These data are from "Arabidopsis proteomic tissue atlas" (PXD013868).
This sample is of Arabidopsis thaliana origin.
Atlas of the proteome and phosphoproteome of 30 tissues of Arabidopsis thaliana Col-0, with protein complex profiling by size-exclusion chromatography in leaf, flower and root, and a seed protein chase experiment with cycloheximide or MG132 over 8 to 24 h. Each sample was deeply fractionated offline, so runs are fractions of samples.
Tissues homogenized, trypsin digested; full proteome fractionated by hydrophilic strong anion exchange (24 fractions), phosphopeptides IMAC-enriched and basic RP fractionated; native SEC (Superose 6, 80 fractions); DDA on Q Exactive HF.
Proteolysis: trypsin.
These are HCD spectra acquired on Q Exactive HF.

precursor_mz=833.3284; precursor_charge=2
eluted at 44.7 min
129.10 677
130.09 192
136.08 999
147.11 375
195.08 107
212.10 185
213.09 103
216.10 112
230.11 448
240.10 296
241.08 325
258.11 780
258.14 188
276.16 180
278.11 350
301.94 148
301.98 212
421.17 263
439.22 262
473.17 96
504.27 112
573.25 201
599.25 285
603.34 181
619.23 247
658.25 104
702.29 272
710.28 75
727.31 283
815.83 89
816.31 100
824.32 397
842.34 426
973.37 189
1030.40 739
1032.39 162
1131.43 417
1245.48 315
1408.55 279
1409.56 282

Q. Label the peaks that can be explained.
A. 147.11 = y1+ +K, 276.16 = y2+ +E, 439.22 = y3+ +Y, 599.25 = y4+ +C(cam), 727.31 = y5+ +Q, 842.34 = y6+ +D, 973.37 = y7+ +M, 1030.40 = y8+ +G, 1131.43 = y9+ +T, 1245.48 = y10+ +N, 1408.55 = y11+ +Y, 258.11 = b2+ +QE, 421.17 = b3+ +Y, 824.32 = b7+, 129.10 = y1-H2O+, 130.09 = y1-NH3+, 258.14 = y2-H2O+, 710.28 = y5-NH3+, 240.10 = b2-H2O+, 241.08 = b2-NH3+, 619.23 = b5-NH3+, 230.11 = a2+, 216.10 = NT internal, 278.11 = YN internal, 136.08 = imm. Y, 1409.56 = y11+ isotope

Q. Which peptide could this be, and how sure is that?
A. QEYNTGMDQC(cam)YEK [high]